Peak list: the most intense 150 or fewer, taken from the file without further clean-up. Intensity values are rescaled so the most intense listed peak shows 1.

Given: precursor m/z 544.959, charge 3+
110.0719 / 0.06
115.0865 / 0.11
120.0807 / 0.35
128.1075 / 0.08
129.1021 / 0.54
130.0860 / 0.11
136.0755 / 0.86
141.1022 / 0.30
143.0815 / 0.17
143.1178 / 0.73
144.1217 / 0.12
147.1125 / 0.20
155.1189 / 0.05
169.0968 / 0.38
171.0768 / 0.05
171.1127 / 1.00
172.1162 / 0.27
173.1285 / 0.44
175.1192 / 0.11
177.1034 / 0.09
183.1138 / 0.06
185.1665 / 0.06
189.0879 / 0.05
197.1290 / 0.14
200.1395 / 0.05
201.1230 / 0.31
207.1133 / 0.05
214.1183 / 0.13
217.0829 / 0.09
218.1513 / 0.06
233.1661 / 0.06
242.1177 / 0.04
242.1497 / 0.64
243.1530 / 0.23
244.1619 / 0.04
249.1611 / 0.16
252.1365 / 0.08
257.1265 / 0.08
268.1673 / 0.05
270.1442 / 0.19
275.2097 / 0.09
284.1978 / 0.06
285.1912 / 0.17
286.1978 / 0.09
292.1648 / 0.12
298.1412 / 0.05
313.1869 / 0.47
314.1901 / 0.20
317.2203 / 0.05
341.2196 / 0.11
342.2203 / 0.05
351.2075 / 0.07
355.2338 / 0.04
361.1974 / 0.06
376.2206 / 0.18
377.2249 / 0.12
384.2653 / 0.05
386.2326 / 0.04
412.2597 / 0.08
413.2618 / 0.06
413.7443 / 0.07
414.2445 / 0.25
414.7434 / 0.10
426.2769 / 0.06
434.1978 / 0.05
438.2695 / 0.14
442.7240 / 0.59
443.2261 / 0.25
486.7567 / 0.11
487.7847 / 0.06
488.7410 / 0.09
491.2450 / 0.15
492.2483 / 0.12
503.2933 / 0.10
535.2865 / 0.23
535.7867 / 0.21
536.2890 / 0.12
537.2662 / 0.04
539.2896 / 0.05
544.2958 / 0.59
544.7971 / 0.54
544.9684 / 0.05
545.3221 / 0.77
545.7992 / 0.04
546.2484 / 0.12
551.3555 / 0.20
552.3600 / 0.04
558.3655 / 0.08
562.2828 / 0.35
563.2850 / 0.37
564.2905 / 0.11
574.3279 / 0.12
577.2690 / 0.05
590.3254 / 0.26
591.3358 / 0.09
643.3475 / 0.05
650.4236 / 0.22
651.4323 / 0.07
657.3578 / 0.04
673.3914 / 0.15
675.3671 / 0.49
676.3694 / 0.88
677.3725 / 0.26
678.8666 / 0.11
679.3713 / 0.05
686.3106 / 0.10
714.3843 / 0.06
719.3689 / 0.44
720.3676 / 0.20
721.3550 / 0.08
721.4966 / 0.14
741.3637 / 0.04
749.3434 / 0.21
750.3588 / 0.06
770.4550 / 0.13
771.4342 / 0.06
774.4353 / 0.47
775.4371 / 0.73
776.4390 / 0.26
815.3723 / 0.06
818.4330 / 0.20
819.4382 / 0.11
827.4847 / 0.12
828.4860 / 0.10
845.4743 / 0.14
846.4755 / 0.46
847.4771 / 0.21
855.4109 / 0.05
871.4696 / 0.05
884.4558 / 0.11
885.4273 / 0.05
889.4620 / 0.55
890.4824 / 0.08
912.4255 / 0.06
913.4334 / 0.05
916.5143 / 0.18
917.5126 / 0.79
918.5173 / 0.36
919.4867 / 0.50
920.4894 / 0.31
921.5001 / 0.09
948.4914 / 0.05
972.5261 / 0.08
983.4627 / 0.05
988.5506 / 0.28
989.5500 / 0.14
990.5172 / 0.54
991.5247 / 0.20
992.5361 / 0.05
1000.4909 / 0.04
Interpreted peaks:
147.1125	y1+
275.2097	y2+
438.2695	y3+
551.3555	y4+
650.4236	y5+
678.8666	y11++
749.3434	b6+
912.4255	b7+
983.4627	b8+
129.1021	y1-H2O+
130.0860	y1-NH3+
249.1611	a2+
721.3550	a6+
539.2896	precursor-NH3+++
136.0755	immonium Y
552.3600	y4+ iso1
651.4323	y5+ iso1
679.3713	y11++ iso1
913.4334	b7+ iso1
Match: YLKDDNYAVIYKK
Confidence: very likely
Calculated mass: 1631.8559 Da
Intensity explained: 11%
Backbone bonds with an ion: 8 of 12
Probably co-isolated: VAAAVLADGTAK/2 at m/z 543.81, with b2+ 171.1127, y2+ 218.1513, b3+ 242.1497, b4+ 313.1869, y4+ 376.2206, y5+ 491.2450, y6+ 562.2828, y7+ 675.3671, y8+ 774.4353, y9+ 845.4743, y10+ 916.5143

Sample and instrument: Digestion enzyme: trypsin. Instrument used: Orbitrap Exploris 480. Fragmentation used: HCD.